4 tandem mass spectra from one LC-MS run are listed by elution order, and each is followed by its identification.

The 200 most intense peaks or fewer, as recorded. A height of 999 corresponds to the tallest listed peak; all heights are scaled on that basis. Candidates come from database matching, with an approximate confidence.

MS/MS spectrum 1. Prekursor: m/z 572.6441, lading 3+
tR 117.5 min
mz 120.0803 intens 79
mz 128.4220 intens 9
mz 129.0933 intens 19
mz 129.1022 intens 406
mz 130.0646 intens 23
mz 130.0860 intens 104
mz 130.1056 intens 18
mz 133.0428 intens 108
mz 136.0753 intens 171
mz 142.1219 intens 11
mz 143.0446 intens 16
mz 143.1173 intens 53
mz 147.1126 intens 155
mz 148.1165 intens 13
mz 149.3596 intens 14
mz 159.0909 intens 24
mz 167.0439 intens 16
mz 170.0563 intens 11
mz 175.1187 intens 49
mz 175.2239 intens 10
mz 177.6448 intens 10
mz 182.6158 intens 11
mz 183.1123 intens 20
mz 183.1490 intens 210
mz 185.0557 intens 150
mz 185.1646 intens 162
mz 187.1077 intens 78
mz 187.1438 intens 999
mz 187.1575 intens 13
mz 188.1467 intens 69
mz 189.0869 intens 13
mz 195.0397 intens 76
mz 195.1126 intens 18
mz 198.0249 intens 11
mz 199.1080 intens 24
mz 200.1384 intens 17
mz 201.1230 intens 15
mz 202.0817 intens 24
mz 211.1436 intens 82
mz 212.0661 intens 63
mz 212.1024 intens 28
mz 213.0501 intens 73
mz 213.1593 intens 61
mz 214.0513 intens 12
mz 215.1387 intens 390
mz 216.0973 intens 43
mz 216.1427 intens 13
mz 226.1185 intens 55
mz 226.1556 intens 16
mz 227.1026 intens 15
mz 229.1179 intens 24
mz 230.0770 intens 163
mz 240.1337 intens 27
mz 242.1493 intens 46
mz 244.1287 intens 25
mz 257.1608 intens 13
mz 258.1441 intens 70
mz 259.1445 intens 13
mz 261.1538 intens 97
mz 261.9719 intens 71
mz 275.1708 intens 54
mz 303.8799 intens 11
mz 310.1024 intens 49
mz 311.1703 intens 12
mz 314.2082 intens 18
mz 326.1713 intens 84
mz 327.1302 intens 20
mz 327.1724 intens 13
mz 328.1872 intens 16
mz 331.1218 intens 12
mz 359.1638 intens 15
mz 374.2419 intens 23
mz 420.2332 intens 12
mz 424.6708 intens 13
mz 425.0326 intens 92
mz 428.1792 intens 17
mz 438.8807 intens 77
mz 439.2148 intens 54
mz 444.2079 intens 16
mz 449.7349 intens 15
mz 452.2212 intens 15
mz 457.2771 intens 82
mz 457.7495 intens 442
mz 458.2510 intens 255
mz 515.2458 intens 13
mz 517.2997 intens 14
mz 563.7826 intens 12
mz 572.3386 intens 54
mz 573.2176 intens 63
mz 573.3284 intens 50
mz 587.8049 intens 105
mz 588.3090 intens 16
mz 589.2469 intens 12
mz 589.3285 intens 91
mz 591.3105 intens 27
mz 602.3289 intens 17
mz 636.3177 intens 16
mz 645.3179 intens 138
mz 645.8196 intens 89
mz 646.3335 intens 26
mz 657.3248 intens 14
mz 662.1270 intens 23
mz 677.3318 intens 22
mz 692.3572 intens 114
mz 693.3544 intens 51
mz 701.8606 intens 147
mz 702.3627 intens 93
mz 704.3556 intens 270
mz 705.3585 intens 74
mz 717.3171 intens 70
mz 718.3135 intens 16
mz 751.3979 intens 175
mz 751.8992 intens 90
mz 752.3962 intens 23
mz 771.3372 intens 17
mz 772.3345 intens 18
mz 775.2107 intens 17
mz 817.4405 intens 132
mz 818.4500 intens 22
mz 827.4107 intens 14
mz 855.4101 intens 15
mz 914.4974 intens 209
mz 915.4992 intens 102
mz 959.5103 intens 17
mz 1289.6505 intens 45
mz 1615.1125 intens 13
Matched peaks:
187.1438,a2
129.1022,y1-H2O
215.1387,b2
751.3979,y13(2+)
147.1126,y1
701.8606,y12(2+)
645.3179,y11(2+)
587.8049,y10(2+)
130.0860,y1-NH3
702.3627,y12(2+) isotope
751.8992,y13(2+) isotope
645.8196,y11(2+) isotope
258.1441,y2-NH3
188.1467,a2 isotope
275.1708,y2
1289.6505,y11
591.3105,b11-H2O(2+)
646.3335,y5
752.3962,y13(2+) 2nd isotope
130.1056,y1-H2O isotope
314.2082,b3
959.5103,y8
328.1872,int. VLD
444.2079,int. LDTN
588.3090,y10(2+) isotope
636.3177,y11-H2O(2+)
517.2997,y4
259.1445,y2-NH3 isotope
257.1608,y2-H2O
216.1427,b2 isotope
148.1165,y1 isotope
331.1218,int. DTN
Candidates, best first: {"TLVLDTNANKEELQK": "99%"}
Probable second peptide in the scan: DNPLDSQLNK (2+, m/z 572.29): b2 230.0770, y2 261.1538, b3 327.1302, y3 374.2419, y5 589.3285, y6 704.3556, y7 817.4405, y8 914.4974

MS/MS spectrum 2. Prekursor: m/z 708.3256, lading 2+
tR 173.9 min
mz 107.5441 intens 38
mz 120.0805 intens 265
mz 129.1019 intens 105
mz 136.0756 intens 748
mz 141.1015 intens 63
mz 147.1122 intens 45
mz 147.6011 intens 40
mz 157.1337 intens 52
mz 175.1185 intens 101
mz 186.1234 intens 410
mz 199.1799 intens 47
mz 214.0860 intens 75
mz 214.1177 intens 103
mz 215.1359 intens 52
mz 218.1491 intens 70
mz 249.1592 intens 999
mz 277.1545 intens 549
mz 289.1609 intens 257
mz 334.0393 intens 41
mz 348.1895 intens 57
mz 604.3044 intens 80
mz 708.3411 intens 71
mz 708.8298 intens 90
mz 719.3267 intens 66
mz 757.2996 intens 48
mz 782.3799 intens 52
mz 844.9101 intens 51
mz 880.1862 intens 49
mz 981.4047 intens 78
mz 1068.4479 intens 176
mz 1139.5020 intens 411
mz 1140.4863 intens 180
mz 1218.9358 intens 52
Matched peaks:
249.1592,a2
136.0756,imm. Y
277.1545,b2
1139.5020,y10
120.0805,imm. F
289.1609,y2
1068.4479,y9
175.1185,y1
604.3044,y5
719.3267,y6
348.1895,b3
Candidates, best first: {"YLASFDDSIDNR": "99%"}

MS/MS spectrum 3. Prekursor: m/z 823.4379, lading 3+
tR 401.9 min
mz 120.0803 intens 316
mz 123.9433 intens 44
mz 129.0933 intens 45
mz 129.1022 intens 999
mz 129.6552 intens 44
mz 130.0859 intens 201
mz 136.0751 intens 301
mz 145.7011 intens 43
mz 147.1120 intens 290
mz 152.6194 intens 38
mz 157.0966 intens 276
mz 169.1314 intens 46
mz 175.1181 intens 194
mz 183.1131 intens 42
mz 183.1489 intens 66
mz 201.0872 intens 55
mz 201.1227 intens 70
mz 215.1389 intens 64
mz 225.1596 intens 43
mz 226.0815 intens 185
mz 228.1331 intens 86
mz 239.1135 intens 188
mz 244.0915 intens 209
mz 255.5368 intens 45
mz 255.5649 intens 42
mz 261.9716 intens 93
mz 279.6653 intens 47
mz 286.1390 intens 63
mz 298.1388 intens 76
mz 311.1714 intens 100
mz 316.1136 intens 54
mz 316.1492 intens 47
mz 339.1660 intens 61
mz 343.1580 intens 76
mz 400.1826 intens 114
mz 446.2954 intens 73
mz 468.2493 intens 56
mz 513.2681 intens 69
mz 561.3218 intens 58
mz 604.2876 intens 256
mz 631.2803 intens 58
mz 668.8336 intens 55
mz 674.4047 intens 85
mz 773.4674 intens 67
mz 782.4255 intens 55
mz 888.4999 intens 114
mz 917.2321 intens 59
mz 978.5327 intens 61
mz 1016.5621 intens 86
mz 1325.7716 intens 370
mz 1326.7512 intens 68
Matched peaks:
129.1022,a2
1325.7716,y12
136.0751,imm. Y
147.1120,y1
157.0966,b2
244.0915,int. EN
130.0859,y1-NH3
239.1135,int. HT
226.0815,int. EN-H2O
400.1826,b4
888.4999,y8
1016.5621,y9
228.1331,int. NI
674.4047,y6
343.1580,int. VEN
298.1388,int. LDS-H2O
446.2954,y4
201.1227,int. SL
513.2681,b5
773.4674,y7
215.1389,y4-NH3(2+)
286.1390,b3
978.5327,y17(2+)
561.3218,y5
668.8336,b12-NH3(2+)
782.4255,y14(2+)
316.1492,int. LDS
183.1131,int. SL-H2O
Candidates, best first: {"GVENIYTQHTPLVQDVLDSLVK": "99%"}

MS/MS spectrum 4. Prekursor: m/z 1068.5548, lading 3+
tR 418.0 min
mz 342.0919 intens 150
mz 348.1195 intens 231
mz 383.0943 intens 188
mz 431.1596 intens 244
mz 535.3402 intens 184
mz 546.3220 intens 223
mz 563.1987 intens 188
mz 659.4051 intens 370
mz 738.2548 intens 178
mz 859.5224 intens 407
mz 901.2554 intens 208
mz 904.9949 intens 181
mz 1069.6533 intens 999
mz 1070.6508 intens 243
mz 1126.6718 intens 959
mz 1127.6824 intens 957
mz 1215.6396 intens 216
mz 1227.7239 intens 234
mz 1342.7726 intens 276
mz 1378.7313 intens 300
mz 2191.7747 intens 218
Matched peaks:
1126.6718,y11
1127.6824,y11 isotope
859.5224,y8
659.4051,y6
431.1596,b4-H2O
1227.7239,y12
348.1195,b3
546.3220,y5
535.3402,y10(2+)
Candidates, best first: {"SEMTPEELAKVEEELFNTGPLSILTQAVK": "90%"}

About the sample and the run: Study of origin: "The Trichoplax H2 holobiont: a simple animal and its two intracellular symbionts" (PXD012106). Organism: Trichoplax sp. H2. Digested with trypsin. The instrument in this experiment was Q Exactive; ions were fragmented by HCD.